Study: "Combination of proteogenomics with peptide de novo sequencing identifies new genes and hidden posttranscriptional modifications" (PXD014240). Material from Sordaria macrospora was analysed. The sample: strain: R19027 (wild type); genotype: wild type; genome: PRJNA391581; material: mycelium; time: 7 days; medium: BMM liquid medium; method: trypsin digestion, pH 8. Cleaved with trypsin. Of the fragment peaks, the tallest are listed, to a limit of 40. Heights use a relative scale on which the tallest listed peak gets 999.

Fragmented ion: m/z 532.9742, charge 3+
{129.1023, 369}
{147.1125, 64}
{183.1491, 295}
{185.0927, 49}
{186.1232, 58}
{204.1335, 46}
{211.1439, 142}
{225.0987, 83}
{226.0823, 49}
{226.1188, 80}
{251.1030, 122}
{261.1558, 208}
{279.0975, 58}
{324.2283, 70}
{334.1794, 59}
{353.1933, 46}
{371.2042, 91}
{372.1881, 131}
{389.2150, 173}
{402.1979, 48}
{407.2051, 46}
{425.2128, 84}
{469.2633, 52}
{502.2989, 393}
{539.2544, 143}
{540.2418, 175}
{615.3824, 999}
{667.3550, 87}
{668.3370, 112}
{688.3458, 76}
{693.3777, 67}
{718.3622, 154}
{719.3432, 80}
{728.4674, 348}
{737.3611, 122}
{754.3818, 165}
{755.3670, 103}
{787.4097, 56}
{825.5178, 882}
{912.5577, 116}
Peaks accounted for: 147.1125 = y1+ +K; 204.1335 = y2+ +G; 261.1558 = y3+ +G; 389.2150 = y4+ +Q; 502.2989 = y5+ +L; 615.3824 = y6+ +L; 728.4674 = y7+ +I; 825.5178 = y8+ +P; 912.5577 = y9+ +S; 371.2042 = b3+ +QNK; 129.1023 = y1-H2O+; 186.1232 = y2-H2O+; 372.1881 = y4-NH3+; 225.0987 = b2-H2O+; 226.0823 = b2-NH3+; 353.1933 = b3-H2O+; 425.2128 = b4-NH3+; 539.2544 = b5-H2O+; 540.2418 = b5-NH3+; 667.3550 = b6-H2O+; 668.3370 = b6-NH3+; 334.1794 = b6-H2O++; 754.3818 = b7-H2O+; 755.3670 = b7-NH3+; 183.1491 = int. PI-CO; 185.0927 = int. SP; 211.1439 = int. PI; 324.2283 = int. PIL; 402.1979 = int. ADKS
Putative peptide: QNKADKSPILLQGGK (prob. 0.99)
Chemical formula: C69H121N21O22; Theoretical neutral mass: 1595.8995 Da; Error: +0.8 ppm; Bonds covered: 10 of 14; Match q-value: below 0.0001; From protein: Cytochrome P450 (SMACR_07680, A0A8S8ZZI7); Position in protein: 336-350; Residues the ladder does not order: Q1-K3, A4-K6